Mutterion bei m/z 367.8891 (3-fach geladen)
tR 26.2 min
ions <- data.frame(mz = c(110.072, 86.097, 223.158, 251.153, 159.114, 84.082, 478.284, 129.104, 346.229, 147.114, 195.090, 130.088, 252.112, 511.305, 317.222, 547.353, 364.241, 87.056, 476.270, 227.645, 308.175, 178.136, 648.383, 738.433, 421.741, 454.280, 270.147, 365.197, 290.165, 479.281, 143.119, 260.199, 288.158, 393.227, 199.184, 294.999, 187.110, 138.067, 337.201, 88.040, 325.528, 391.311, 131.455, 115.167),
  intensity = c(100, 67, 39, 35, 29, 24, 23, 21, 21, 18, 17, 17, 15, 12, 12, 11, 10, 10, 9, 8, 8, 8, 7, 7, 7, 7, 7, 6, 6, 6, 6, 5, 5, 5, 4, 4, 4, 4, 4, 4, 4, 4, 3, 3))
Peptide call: HILNLGHGIK (prob. 0.99)
Modified residues: none; Formula: C50H84N16O12; Bond coverage: 8 of 9; Order not fixed by the main ion series: H1-I2
Labelled peaks: 110.072 = H immonium | 86.097 = L/I immonium | 223.158 = a2 | 251.153 = b2 | 159.114 = y3^2+ | 84.082 = K-17 immonium | 478.284 = b4 | 129.104 = y1-18 | 346.229 = b3-18 | 147.114 = y1 | 195.090 = GH internal | 130.088 = y1-17 | 252.112 = GHG internal | 511.305 = y5 | 317.222 = y3 | 364.241 = b3 | 87.056 = N immonium | 227.645 = y4^2+ | 308.175 = LGH internal | 648.383 = b6 | 738.433 = y7 | 421.741 = b8^2+ | 454.280 = y4 | 365.197 = LGHG internal | 260.199 = y2 | 393.227 = b7^2+

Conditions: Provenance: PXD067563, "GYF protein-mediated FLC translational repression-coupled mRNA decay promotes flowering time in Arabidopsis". This sample is of Arabidopsis thaliana origin. Recorded for this sample: material: seedlings; time: 1 week old; genotype: gyf-1 complemented with pGYF1-GYF1-GFP; treatment: GFP-Trap pull-down; extract: GFP-Trap immunoprecipitate, on-bead digest. Peptides were produced with trypsin as the protease. Spectra from Orbitrap Eclipse, fragmentation method HCD.